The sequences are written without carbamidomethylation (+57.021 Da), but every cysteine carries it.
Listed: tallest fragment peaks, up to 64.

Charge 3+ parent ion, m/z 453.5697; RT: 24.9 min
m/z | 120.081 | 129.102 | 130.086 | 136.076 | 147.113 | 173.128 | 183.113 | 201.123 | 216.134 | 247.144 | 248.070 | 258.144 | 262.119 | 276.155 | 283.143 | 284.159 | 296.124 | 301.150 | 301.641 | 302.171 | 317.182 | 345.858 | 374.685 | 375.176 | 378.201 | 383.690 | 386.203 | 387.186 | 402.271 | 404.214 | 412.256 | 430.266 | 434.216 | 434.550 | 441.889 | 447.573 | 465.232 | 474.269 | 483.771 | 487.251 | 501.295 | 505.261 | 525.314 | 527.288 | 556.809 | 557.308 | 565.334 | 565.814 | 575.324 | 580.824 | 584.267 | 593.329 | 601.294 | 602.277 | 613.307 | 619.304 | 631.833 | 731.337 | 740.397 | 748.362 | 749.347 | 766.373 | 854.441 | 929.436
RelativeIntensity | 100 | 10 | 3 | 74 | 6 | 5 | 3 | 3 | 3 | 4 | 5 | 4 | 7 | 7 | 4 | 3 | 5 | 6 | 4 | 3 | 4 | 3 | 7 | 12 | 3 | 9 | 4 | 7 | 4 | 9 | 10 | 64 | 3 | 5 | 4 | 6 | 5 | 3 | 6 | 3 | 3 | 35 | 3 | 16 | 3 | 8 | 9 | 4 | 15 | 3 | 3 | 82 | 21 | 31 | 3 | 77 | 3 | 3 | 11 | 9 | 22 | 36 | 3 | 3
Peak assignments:
120.081: immonium F
129.102: y1-18
130.086: y1-17
136.076: immonium Y
147.113: y1
216.134: b2
258.144: y2-18
262.119: internal FN
276.155: y2
284.159: internal STL-18
301.150: y5-18^2
301.641: y5-17^2
302.171: internal STL
317.182: b3
374.685: y6-18^2
375.176: y6-17^2
378.201: internal TLY
383.690: y6^2
386.203: y3-18
387.186: y3-17
402.271: a4
404.214: y3
412.256: b4-18
430.266: b4
465.232: internal STLY
487.251: y4-18
505.261: y4
565.334: a5
575.324: b5-18
593.329: b5
601.294: y5-18
602.277: y5-17
619.304: y5
740.397: b6
748.362: y6-18
749.347: y6-17
766.373: y6
854.441: b7
929.436: y7
Top candidate: KSTLYFNTQEK
Estimated confidence: 99%
Mods: none | Error: -0.4 ppm | Neutral mass: 1357.687 Da | Order not shown by the fragments: K1-S2

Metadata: The data were collected using HCD fragmentation. Sample: chemically synthesised peptides.